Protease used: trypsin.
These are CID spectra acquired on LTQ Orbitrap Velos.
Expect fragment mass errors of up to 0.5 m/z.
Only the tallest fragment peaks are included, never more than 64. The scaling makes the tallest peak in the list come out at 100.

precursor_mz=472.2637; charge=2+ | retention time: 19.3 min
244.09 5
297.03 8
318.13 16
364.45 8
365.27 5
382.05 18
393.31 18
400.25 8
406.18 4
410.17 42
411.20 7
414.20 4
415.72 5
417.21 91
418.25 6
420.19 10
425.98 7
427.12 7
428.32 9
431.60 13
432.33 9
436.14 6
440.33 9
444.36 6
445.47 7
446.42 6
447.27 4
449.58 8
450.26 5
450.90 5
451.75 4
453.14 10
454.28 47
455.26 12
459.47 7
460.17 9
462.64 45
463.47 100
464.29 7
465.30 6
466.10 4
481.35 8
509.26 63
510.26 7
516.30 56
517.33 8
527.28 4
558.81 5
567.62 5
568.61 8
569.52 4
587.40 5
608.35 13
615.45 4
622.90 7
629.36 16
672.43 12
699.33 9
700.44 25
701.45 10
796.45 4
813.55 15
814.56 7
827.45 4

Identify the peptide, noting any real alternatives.
ENALVVNGK, 0.99

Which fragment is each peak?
[(318.13, "y3"), (417.21, "y4"), (516.30, "y5"), (629.36, "y6"), (700.44, "y7"), (244.09, "b2"), (428.32, "b4"), (527.28, "b5"), (796.45, "y8-H2O"), (297.03, "b3-H2O"), (410.17, "b4-H2O"), (509.26, "b5-H2O"), (608.35, "b6-H2O"), (463.47, "p-H2O(2+)"), (418.25, "y4+i"), (517.33, "y5+i"), (701.45, "y7+i")]

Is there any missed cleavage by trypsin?
Zero missed sites.

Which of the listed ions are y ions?
y3, y4, y5, y6 and y7.

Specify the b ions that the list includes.
b2, b4 and b5.